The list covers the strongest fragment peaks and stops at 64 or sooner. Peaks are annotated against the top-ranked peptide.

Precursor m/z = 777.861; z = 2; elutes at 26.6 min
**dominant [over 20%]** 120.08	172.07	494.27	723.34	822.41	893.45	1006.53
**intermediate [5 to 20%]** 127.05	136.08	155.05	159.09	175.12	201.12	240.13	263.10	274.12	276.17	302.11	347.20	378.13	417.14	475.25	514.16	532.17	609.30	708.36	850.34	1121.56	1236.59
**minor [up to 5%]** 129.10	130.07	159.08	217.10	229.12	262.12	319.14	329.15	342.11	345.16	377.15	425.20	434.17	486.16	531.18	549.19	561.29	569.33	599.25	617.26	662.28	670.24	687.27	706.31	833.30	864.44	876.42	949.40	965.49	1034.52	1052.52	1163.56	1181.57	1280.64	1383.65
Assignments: y1+ at 175.12; y2+ at 276.17; y3+ at 347.20; y4+ at 494.27; y5+ at 609.30; y6+ at 723.34; y7+ at 822.41; y8+ at 893.45; y9+ at 1006.53; y10+ at 1121.56; y11+ at 1236.59; y12+ at 1383.65; b2+ at 172.07; b3+ at 319.14; b4+ at 434.17; b5+ at 549.19; b6+ at 662.28; y6-NH3+ at 706.31; y8-NH3+ at 876.42; b2-NH3+ at 155.05; b3-NH3+ at 302.11; b4-NH3+ at 417.14; b5-H2O+ at 531.18; b5-NH3+ at 532.17; int(DI-CO) at 201.12; int(DI) at 229.12; int(NF) at 262.12; int(FD) at 263.10; int(VND) at 329.15; int(NFD) at 377.15; int(FDD) at 378.13; immonium F at 120.08
Top candidate: GNFDDIAVNDFATR 0.99
Modifications: none; Elemental formula: C67H99N19O24; Theoretical neutral mass: 1553.7110 Da; Share of listed intensity explained: 74%; From protein: Mucin-5AC (MUC5AC, P98088); Position in protein: 1037-1050; Protein's organism: Homo sapiens; Cleavage: one end was not made by the enzyme; Order not fixed by the main ion series: G1-N2

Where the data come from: Derived from Homo sapiens. Sample details: material: sputum. Proteolysis was carried out with trypsin. Instrument of acquisition: Q Exactive HF.